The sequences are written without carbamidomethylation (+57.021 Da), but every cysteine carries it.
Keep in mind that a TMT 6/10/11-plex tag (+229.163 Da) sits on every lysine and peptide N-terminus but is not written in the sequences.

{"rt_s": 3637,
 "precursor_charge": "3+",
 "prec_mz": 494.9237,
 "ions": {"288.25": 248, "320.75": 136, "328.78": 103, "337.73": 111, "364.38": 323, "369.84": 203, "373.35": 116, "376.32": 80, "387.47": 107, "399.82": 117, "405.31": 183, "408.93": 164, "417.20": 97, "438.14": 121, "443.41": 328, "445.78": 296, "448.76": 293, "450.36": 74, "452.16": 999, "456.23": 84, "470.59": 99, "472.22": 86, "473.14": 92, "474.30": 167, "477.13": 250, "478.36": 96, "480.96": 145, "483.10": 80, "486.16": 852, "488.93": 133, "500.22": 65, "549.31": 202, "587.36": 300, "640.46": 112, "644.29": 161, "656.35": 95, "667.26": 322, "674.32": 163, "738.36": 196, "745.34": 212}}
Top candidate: MLISAAS(+79.97)PDIR, probability 99%
Formula: C58[13C]4H109N15[15N]O21PS
Theoretical neutral mass: 1481.7516 Da
Explained intensity: 47%
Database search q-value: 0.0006
Protein match: Transcription factor E2F7 (E2F7, Q96AV8)
Residues: 89-99
Organism: Homo sapiens
Observed mass: 1481.749 Da
Order not shown by the fragments: M1-L2, P8-D9, I10-R11
Peaks accounted for: b7-H3PO4²⁺ (443.41) | b5-H2O²⁺ (364.38) | y5 (667.26) | b3 (587.36) | y8²⁺ (448.76) | y2 (288.25) | b5 (745.34) | y6²⁺ (369.84) | b9-H3PO4²⁺ (549.31) | y6 (738.36) | y7²⁺ (405.31) | b2 (474.30) | b6²⁺ (408.93) | b4 (674.32) | y8-H3PO4²⁺ or b6-H2O²⁺ (399.82) | b5²⁺ (373.35) | b4-H2O (656.35) | b2-H2O or y9-H3PO4²⁺ (456.23) | y4 (500.22)

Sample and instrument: Origin (species): Homo sapiens. Enzyme used for proteolysis: trypsin. The instrument was Orbitrap Fusion Lumos, and the fragmentation method was CID. MS2 resolution: low (0.5 m/z tolerance).